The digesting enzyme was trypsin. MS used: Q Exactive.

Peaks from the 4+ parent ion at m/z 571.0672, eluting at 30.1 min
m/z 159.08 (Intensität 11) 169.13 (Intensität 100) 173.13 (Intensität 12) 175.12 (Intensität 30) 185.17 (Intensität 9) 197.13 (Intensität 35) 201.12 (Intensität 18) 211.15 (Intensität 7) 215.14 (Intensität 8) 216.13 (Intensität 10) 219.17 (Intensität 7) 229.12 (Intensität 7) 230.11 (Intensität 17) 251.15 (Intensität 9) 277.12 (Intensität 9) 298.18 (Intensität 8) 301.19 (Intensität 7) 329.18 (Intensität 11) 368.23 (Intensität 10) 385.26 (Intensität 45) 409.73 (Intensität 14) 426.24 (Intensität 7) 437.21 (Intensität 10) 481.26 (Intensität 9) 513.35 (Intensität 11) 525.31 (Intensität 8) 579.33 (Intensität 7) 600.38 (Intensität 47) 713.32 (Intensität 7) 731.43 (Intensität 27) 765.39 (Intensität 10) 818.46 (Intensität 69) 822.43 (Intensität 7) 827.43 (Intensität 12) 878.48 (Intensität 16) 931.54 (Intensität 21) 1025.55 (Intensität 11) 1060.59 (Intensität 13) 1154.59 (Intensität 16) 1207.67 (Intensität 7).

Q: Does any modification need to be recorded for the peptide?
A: The answer is no.

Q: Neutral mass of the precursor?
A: That works out to 2280.240 Da: (m/z − 1.00728) × 4.

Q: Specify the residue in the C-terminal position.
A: The residue is arginine (R).

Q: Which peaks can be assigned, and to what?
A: y1 at 175.12, y3 at 385.26, y4 at 513.35, y5 at 600.38, y6 at 731.43, y7 at 818.46, y7++ at 409.73, y8 at 931.54, y9 at 1060.59, y14++ at 822.43, b2 at 197.13, b3 at 298.18, b5 at 426.24, b6 at 525.31, b10++ at 481.26, y3-NH3 at 368.23, a2 at 169.13, int TG at 159.08, int VT-CO at 173.13, int VT at 201.12, int PI at 211.15, int SK at 216.13, int DL at 229.12, int TGA at 230.11, int LH at 251.15, int FE at 277.12, int VTGA at 329.18, int LHAD at 437.21

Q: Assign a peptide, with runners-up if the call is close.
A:
1. PVTGAVLHADLFEISMSKPIR (near certain, 99%)

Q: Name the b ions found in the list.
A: b2, b3, b5, b6 and b10.

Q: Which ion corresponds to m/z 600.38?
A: Identity of m/z 600.38: y5 - the last 5 residues (SKPIR), charge 1+.